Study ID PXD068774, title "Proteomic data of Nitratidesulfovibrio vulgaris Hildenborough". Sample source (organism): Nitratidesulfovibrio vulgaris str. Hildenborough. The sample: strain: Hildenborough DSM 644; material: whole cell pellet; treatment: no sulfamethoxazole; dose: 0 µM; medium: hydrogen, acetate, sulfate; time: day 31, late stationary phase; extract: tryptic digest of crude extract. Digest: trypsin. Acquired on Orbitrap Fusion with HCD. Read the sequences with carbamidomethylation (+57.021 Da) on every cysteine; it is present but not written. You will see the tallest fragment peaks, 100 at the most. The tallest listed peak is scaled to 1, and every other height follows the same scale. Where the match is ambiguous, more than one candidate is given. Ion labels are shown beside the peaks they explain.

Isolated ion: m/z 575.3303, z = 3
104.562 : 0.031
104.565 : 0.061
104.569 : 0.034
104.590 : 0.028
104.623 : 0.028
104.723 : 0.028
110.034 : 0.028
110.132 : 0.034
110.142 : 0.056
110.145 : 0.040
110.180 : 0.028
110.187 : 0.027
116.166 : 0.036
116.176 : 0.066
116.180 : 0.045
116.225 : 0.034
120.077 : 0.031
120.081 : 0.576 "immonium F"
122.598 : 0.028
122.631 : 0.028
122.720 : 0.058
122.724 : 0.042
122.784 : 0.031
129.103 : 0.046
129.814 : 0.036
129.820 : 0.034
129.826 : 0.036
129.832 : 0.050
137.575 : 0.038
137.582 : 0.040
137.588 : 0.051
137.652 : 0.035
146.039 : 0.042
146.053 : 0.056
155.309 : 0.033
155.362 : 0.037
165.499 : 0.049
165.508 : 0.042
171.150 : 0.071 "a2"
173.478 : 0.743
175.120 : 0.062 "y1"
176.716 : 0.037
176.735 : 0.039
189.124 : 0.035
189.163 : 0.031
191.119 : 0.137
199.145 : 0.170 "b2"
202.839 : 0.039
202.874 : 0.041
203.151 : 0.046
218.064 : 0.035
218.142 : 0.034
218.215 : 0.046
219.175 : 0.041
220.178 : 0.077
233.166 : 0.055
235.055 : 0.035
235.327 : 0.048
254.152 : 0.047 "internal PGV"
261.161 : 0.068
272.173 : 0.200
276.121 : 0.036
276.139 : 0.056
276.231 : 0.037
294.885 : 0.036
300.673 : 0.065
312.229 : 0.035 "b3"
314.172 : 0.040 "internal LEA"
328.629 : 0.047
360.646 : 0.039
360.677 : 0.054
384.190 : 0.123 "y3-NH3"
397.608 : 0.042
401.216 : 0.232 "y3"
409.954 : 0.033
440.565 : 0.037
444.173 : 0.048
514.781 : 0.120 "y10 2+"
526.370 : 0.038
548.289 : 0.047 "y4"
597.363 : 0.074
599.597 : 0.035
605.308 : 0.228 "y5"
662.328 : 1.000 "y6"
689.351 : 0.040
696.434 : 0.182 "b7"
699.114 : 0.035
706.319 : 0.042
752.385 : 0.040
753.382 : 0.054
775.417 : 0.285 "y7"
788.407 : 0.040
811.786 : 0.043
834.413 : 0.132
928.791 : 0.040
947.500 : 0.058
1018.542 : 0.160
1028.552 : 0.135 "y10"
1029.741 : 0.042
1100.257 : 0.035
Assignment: VVLLEAAPGVLGGFPER, high
Modified residues: none
Molecular formula: C80H130N20O22
Monoisotopic mass: 1722.9669 Da
Matched intensity: 42%
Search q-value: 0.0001
Protein match: NADH:ubiquinone reductase (non-electrogenic) (DVU_1165, Q72CW8)
Position in protein: 197-213
Observed mass: 1722.969 Da
Order not shown by the fragments: L4-A7, P8-V10, P15-E16